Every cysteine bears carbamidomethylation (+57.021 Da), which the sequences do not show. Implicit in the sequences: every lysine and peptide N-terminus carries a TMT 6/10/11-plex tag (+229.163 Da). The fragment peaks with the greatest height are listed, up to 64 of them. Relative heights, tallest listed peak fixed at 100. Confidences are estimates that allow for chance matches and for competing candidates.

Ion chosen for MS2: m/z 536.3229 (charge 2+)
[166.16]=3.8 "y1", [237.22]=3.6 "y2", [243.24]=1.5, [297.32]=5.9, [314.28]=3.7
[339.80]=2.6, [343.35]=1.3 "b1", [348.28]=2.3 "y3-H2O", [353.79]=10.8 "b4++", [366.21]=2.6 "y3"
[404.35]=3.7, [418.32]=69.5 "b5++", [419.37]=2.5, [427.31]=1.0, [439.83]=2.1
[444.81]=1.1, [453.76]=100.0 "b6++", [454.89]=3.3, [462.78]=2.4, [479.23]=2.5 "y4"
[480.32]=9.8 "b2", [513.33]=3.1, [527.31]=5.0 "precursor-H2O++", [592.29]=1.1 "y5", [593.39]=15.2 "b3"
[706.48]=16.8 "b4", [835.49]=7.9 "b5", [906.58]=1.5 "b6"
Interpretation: IHILEAF - 99%
PTMs: only the fixed ones
Molecular formula: C49[13C]4H83N10[15N]O12
Precursor mass error: -1.4 ppm
Matched intensity: 89%
Cleavages seen: 6 of 6
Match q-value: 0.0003
Neutral mass: 1070.631 Da
Stretches of unproven order: none

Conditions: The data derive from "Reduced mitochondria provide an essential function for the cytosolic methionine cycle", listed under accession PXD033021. The sample comes from Paratrimastix pyriformis. The sample: material: cells; tmt channels: differential centrifugation subcellular fractions (LOPIT). The protease here was trypsin. The peptide ions were fragmented by CID; the mass spectrometer was Orbitrap Fusion. Expect fragment mass errors of up to 0.5 m/z.